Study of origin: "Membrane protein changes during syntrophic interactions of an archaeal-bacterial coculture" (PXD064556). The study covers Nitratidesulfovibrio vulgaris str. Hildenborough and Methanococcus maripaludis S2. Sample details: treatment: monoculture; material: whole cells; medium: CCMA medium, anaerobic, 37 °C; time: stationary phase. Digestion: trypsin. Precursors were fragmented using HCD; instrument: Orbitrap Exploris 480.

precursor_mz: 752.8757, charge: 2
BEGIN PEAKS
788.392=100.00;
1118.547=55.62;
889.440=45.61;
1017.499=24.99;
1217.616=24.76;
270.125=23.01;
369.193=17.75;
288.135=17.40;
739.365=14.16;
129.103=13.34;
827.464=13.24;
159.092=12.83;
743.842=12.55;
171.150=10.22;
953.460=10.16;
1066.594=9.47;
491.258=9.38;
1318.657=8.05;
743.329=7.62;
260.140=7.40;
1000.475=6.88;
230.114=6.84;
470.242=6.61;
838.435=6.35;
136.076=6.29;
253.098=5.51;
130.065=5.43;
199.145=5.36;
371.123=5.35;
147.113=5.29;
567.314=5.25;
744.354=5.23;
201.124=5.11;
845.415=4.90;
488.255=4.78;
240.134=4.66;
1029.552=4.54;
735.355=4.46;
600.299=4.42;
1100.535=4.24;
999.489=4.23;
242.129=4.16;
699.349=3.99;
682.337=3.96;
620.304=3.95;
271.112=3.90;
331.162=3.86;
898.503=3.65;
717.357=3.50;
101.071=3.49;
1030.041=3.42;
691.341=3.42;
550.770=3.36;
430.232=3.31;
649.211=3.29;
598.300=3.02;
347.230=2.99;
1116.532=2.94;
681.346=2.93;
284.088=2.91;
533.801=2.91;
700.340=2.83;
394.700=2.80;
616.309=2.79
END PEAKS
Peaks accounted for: 491.258 -> y_5 | 620.304 -> y_6 | 691.341 -> y_7 | 788.392 -> y_8 | 394.700 -> y_8^2+ | 889.440 -> y_9 | 1017.499 -> y_10 | 1118.547 -> y_11 | 1217.616 -> y_12 | 1318.657 -> y_13 | 288.135 -> b_2 | 488.255 -> b_4 | 616.309 -> b_5 | 717.357 -> b_6 | 999.489 -> y_10-H2O | 1000.475 -> y_10-NH3 | 1100.535 -> y_11-H2O | 550.770 -> y_11-H2O^2+ | 270.125 -> b_2-H2O | 369.193 -> b_3-H2O | 470.242 -> b_4-H2O | 598.300 -> b_5-H2O | 699.349 -> b_6-H2O | 260.140 -> a_2 | 201.124 -> int. TV | 230.114 -> int. TQ | 331.162 -> int. TQT | 430.232 -> int. TVTQ | 101.071 -> immonium Q | 159.092 -> immonium W
Interpretation: WTVTQTPAESTAGR
Chance of being right: 99%
Molecular formula: C64H101N19O23; Calculated monoisotopic mass: 1503.7318 Da; Error: +3.4 ppm; Bonds covered: 9 of 13; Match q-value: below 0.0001; Taxon: Methanococcus maripaludis; Observed mass: 1503.737 Da